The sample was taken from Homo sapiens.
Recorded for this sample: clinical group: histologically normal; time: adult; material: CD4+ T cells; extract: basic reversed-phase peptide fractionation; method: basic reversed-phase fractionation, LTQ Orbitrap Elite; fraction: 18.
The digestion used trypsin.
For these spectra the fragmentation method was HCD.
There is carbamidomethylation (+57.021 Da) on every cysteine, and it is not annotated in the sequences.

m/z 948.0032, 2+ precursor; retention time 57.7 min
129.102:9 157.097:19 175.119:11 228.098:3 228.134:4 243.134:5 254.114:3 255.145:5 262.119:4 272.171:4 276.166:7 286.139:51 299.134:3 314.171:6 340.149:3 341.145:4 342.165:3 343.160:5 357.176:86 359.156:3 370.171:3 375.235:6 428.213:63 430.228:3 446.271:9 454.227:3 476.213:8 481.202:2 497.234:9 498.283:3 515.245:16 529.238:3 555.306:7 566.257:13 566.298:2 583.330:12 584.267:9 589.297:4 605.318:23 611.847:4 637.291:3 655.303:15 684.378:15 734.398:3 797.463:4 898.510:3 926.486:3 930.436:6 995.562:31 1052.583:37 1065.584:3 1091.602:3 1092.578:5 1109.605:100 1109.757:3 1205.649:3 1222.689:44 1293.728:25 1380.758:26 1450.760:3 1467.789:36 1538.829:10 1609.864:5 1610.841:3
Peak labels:
y1+ +R 175.119
y2+ +T 276.166
y3+ +V 375.235
y4+ +A 446.271
y5+ +H 583.330
y6+ +T 684.378
y7+ +L 797.463
y8+ +T 898.510
y9+ +P 995.562
y9++ 498.283
y10+ +G 1052.583
y11+ +G 1109.605
y11++ 555.306
y12+ +L 1222.689
y12++ 611.847
y13+ +A 1293.728
y14+ +S 1380.758
y15+ +S 1467.789
y15++ 734.398
y16+ +A 1538.829
y17+ +A 1609.864
b1+ +[Carbamyl]-L 157.097
b2+ +E 286.139
b3+ +A 357.176
b4+ +A 428.213
b5+ +S 515.245
y5-NH3+ 566.298
y11-H2O+ 1091.602
y11-NH3+ 1092.578
y15-NH3+ 1450.760
b5-H2O+ 497.234
b6-H2O+ 584.267
b7-H2O+ 655.303
a1+ 129.102
LGG internal 228.134
EAAS internal 359.156
Ranking:
#1 [Carbamyl]-LEAASSALGGPTLTHAVTR - 0.99
Mods: carbamylation on the N-terminus
Monoisotopic mass: 1893.9908 Da
Precursor mass error: +0.5 ppm
Intensity explained: 84%
Protein's organism: Homo sapiens
Observed mass: 1893.992 Da
Order not fixed by the main ion series: none